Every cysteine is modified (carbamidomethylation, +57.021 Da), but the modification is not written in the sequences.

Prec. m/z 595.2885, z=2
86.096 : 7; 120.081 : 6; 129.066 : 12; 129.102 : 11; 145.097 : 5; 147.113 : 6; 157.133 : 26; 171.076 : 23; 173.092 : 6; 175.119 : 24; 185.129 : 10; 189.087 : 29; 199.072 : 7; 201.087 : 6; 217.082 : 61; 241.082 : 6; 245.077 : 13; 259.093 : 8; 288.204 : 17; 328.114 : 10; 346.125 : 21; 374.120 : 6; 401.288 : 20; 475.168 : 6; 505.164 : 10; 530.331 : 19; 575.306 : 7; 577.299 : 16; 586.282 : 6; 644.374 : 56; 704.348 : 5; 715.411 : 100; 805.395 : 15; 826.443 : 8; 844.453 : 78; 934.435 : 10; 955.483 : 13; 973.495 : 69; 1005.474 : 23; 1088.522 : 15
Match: TDEEANELLR - 99%
PTMs: none | Chemical formula: C48H80N14O21 | Calculated mass: 1188.5622 Da | Protein: NusB/RsmB/TIM44 domain-containing protein (KIW84_073427, A0A9D4VP56) | Precursor neutral mass: 1188.562 Da
Peak assignments: {"y6": 715.411, "y7": 844.453, "y8": 973.495, "b2": 217.082, "y5": 644.374, "a2": 189.087, "y1": 175.119, "b3": 346.125, "y3": 401.288, "y4": 530.331, "y2": 288.204, "y9": 1088.522, "y8-H2O": 955.483, "internal DE": 245.077, "b3-H2O": 328.114, "y7-H2O": 826.443, "internal EE": 259.093, "b2-H2O": 199.072, "imm(L/I)": 86.096, "b4": 475.168, "internal DEE": 374.120, "internal EE-H2O": 241.082, "prec-H2O(2+)": 586.282, "internal EA-CO": 173.092, "internal EA": 201.087}

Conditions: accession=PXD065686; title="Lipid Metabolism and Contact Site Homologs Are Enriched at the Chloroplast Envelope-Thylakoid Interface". The origin of the sample is Lathyrus oleraceus. Protein digestion was performed with trypsin. Analysis was carried out on Orbitrap Eclipse.